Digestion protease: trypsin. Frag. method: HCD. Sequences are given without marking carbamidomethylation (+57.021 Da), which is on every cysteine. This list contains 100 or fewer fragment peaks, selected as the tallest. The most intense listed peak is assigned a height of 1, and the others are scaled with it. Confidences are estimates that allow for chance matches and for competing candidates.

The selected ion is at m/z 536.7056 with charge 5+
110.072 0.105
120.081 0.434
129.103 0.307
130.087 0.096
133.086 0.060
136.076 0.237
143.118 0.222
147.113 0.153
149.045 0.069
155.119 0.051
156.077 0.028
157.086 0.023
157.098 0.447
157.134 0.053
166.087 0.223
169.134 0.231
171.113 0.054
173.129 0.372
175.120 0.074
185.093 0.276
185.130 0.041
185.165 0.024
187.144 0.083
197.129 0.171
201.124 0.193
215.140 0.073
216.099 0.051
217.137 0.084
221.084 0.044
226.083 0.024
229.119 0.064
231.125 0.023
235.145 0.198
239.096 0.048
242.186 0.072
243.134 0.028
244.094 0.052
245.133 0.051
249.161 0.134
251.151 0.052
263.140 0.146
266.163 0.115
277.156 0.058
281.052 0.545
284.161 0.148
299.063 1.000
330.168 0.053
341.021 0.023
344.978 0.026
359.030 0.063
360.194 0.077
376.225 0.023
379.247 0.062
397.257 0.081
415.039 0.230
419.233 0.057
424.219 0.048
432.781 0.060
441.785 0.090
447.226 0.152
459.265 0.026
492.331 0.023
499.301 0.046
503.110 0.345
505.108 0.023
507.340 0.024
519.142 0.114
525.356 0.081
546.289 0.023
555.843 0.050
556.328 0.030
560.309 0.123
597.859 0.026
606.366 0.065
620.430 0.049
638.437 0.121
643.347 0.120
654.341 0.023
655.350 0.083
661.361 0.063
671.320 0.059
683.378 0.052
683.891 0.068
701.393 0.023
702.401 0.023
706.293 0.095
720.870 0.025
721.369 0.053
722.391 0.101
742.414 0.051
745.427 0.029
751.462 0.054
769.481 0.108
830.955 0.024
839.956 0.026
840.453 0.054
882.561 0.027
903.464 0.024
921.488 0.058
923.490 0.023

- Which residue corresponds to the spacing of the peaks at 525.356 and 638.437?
  The difference is 113.081, which corresponds to leucine or isoleucine (L/I), residue mass 113.084.

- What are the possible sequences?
  SPVYLTVLKHGDGTTLDIMLKLHK, 99%

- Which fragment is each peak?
  - y1, 147.11
- y3, 397.26
- y4, 525.36
- y5, 638.44
- y6, 769.48
- y7, 882.56
- y7^2+, 441.79
- y8^2+, 499.30
- y9^2+, 555.84
- y10^2+, 606.37
- y15^2+, 839.96
- b2, 185.09
- b3, 284.16
- b4, 447.23
- b5, 560.31
- b6, 661.36
- y1-H2O, 129.10
- y1-NH3, 130.09
- y2-H2O, 266.16
- y3-H2O, 379.25
- y4-H2O, 507.34
- y10-NH3^2+, 597.86
- y15-H2O^2+, 830.96
- b6-H2O, 643.35
- b7-H2O, 742.41
- a2, 157.10
- a4, 419.23
- int TLD, 330.17
- int PVY, 360.19
- int VYL, 376.23
- int LKLH, 492.33
- imm(H), 110.07
- imm(Y), 136.08

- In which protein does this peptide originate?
  Puromycin-sensitive aminopeptidase (NPEPPS, P55786), residues 745 to 768.

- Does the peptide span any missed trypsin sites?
  Yes; the enzyme missed 2, after K9 and K21.